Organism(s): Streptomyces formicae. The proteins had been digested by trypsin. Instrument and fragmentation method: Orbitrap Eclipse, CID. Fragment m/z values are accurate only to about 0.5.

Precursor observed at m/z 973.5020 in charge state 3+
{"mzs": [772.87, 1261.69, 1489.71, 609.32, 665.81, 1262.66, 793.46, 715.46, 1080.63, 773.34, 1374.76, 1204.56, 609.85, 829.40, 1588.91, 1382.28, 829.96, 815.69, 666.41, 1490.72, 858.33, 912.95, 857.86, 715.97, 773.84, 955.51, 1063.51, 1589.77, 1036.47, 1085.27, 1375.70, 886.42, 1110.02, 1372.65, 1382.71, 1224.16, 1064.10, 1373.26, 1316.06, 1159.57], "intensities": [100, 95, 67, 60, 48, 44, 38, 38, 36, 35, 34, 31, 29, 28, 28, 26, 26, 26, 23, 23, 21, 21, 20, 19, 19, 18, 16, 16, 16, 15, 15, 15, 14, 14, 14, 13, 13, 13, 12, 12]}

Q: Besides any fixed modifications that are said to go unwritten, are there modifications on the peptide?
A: The answer is yes: a TMTpro tag on the N-terminus.

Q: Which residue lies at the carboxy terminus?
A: R, arginine.

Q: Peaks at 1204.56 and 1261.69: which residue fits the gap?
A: The gap comes to 57.13. The residue that fits is glycine (G), residue mass 57.02.

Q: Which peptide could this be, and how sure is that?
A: (+304.21)-MELDGTEHLVDLGGGDGAFVELALR - 99%

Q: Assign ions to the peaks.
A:
772.87: b(11)^2+
1261.69: y(13)
1489.71: y(15)
609.32: b(8)^2+
665.81: b(9)^2+
1262.66: y(13) isotope
793.46: b(4)
715.46: b(10)^2+
1080.63: b(7)
1374.76: y(14)
1204.56: y(12)
829.40: b(12)^2+
1588.91: y(16)
1490.72: y(15) isotope
858.33: b(13)^2+
1063.51: y(21)^2+ or b(7)-NH3
1589.77: y(16) isotope
1036.47: b(18)^2+
1375.70: y(14) isotope
886.42: b(14)^2+
1110.02: b(19)^2+
1372.65: b(24)^2+
1224.16: b(21)^2+
1316.06: b(23)^2+
1159.57: b(20)^2+

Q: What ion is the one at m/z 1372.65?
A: What appears at m/z 1372.65 is b(24)^2+, namely the first 24 residues (MELDGTEHLVDLGGGDGAFVELAL), charge 2+.

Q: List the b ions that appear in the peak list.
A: b4, b7, b8, b9, b10, b11, b12, b13, b14, b18, b19, b20, b21, b23 and b24.

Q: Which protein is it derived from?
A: O-methyltransferase (KY5_6675, A0A291QJR9), residues 164 to 188.

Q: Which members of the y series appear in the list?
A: y12, y13, y14, y15 and y16.